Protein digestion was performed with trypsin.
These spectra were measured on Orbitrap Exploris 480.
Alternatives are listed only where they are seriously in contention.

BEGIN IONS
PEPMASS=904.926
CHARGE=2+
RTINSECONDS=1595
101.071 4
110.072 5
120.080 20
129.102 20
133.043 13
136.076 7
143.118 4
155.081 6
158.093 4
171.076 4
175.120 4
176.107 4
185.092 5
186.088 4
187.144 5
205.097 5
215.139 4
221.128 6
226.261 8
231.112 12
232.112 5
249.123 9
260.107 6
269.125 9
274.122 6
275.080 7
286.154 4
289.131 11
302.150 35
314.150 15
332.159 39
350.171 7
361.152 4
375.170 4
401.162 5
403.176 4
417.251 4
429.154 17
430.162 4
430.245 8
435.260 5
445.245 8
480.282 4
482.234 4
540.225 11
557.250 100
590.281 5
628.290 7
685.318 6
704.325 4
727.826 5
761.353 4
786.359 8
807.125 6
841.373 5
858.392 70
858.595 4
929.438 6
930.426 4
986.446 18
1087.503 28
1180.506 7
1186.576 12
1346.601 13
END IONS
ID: FTTLC[+57.0215]VTGAPGNC[+57.0215]KPW
Confidence: near certain, 99%
Modified residues: carbamidomethylation on C5 and carbamidomethylation on C13
Formula: C80H121N21O23S2
Theoretical neutral mass: 1807.8386 Da
Matched intensity: 75%
Backbone bonds with an ion: 14 of 15
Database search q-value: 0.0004
Precursor neutral mass: 1807.837 Da
Specificity: one end was not made by the enzyme
Marked peaks:
m/z 205.097: y1+
m/z 302.150: y2+
m/z 430.245: y3+
m/z 590.281: y4+
m/z 704.325: y5+
m/z 761.353: y6+
m/z 858.392: y7+
m/z 929.438: y8+
m/z 986.446: y9+
m/z 1087.503: y10+
m/z 1186.576: y11+
m/z 1346.601: y12+
m/z 249.123: b2+
m/z 350.171: b3+
m/z 841.373: y7-NH3+
m/z 231.112: b2-H2O+
m/z 332.159: b3-H2O+
m/z 445.245: b4-H2O+
m/z 221.128: a2+
m/z 155.081: int. PG
m/z 187.144: int. TL-CO
m/z 215.139: int. TL
m/z 232.112: int. C[+57.0215]V-CO
m/z 260.107: int. C[+57.0215]V
m/z 269.125: int. PGN
m/z 274.122: int. LC[+57.0215]
m/z 275.080: int. NC[+57.0215]
m/z 289.131: int. C[+57.0215]K
m/z 361.152: int. C[+57.0215]VT
m/z 375.170: int. TLC[+57.0215]
m/z 403.176: int. NC[+57.0215]K
m/z 429.154: int. PGNC[+57.0215]
m/z 557.250: int. PGNC[+57.0215]K
m/z 120.080: imm. F
m/z 133.043: imm. C(cam)